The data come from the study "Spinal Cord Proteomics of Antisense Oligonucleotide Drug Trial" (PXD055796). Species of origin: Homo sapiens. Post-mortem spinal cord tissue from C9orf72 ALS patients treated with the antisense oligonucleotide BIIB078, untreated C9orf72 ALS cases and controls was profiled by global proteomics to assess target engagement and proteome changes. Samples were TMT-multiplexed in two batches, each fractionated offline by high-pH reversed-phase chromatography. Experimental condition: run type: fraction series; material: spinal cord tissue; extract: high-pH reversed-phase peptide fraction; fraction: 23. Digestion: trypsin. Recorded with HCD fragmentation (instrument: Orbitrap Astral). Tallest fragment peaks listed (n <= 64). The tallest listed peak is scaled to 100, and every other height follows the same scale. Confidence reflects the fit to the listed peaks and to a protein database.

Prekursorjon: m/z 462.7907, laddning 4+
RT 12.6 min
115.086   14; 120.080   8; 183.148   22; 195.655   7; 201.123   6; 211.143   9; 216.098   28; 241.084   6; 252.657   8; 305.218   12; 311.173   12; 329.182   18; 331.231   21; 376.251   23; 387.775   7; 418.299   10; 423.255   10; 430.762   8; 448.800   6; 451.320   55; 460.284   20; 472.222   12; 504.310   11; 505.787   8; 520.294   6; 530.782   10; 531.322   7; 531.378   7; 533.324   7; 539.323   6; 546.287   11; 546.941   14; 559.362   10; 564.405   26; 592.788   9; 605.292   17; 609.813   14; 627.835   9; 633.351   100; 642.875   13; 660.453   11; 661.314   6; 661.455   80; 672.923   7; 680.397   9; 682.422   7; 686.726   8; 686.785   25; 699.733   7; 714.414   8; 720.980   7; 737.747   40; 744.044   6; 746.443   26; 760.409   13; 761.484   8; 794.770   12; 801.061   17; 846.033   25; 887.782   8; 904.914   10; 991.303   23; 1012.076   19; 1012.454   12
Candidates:
- [TMTpro]-AQEILSQLPIK[TMTpro] - 0.99
Modified residues: a TMTpro tag on the N-terminus and a TMTpro tag on K11 | Molecular formula: C72[13C]14H148N16[15N]4O23 | Monoisotopic mass: 1847.1377 Da | Protein: Glutaredoxin-1 (GLRX, P35754) | Residues: 29-39 | Organism: Homo sapiens | Precursor neutral mass: 1847.134 Da
Ions assigned: int. LSQ-H2O at 311.173, int. LSQ at 329.182, y3++ at 331.231, b1 at 376.251, y4++ at 387.775, y1 at 451.320, b2 at 504.310, y2 at 564.405, b3 at 633.351, y3 at 661.455, y9++ at 672.923